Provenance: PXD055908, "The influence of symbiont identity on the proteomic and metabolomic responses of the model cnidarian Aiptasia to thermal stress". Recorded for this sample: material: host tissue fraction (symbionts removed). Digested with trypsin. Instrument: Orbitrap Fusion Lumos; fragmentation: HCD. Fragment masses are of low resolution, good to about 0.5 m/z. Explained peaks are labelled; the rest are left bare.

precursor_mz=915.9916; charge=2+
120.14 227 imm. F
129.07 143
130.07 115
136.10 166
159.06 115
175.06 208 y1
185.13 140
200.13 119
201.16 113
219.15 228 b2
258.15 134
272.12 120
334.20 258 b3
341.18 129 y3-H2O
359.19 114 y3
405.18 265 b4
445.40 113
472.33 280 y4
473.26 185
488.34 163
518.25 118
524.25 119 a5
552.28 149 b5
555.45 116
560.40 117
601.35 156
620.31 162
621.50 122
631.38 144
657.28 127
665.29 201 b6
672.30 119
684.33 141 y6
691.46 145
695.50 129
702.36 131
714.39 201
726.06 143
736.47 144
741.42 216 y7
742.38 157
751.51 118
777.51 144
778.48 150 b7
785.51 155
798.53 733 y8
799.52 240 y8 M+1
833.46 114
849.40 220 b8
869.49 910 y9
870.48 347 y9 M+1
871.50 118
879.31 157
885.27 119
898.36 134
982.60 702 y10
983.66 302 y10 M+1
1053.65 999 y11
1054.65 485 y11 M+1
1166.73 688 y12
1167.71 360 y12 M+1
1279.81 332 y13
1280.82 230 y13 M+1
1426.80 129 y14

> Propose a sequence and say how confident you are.
M[+15.9949]ADAFLLAIAGGPDLLAR - secure, 99%

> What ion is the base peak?
m/z 1053.65 is assigned as y11, that is, the last 11 residues (AIAGGPDLLAR), charge 1+.

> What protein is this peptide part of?
Protein transport protein Sec31A (A0A913YP74), residues 575 to 592.